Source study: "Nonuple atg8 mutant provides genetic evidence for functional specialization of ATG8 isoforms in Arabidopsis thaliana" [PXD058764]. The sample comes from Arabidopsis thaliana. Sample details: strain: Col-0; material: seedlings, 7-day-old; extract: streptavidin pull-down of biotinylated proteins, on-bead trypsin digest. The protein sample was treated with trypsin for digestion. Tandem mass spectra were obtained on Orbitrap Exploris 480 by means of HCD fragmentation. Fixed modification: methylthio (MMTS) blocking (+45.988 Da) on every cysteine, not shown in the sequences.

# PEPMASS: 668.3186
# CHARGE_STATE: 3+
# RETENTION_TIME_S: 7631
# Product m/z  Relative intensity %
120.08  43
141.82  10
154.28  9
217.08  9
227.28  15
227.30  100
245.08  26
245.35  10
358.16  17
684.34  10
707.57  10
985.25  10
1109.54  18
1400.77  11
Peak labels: y5 684.34; y9 1109.54; b2 +DE 245.08; b3 +L 358.16; a2 217.08; F immonium 120.08
Peptide candidates:
  DELLEFFPEQAEFFNK, 90%
Molecular formula: C95H131N19O29
Theoretical neutral mass: 2001.9360 Da
Precursor error: -1.0 ppm
Explained intensity: 41%
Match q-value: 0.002
Measured neutral mass: 2001.934 Da
Order not shown by the fragments: D1-E2, L4-F7, P8-A11, E12-K16